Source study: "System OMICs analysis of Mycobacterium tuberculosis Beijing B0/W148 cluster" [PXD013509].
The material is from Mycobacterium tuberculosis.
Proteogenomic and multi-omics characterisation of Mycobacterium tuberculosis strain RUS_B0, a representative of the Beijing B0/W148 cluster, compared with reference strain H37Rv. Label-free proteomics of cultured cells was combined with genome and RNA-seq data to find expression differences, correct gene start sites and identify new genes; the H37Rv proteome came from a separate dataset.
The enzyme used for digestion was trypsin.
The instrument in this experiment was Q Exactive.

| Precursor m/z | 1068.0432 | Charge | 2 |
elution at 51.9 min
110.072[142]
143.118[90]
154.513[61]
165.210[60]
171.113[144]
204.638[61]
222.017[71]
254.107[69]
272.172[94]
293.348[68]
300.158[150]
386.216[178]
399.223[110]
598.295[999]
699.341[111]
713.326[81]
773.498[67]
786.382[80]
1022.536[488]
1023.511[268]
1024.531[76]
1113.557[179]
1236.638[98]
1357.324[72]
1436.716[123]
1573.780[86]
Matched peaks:
  272.172 y2 +PR
  386.216 y3 +N
  598.295 y5 +PD
  713.326 y6 +D
  1022.536 y9 +PLV
  1236.638 y11 +VD
  1436.716 y13 +SL
  1573.780 y14 +H
  171.113 b2 +AV
  300.158 b3 +E
  399.223 b4 +V
  699.341 b6 +YH
  786.382 b7 +S
  1113.557 b10 +LVD
  1023.511 y18-H2O++
  143.118 a2
  110.072 imm. H
Top hit: AVEVYHSLVDPLVDPDNPR (firm, 99%)
Mods: none
Theoretical neutral mass: 2134.0695 Da
Share of listed intensity explained: 85%
Cleavages seen: 12 of 18
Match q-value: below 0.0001
Source protein: Serine protease Hip1 (hip1, P9WHR3)
Precursor neutral mass: 2134.072 Da
Order taken from the database: A1-V2, V9-D10, P11-V13, P15-D16, P18-R19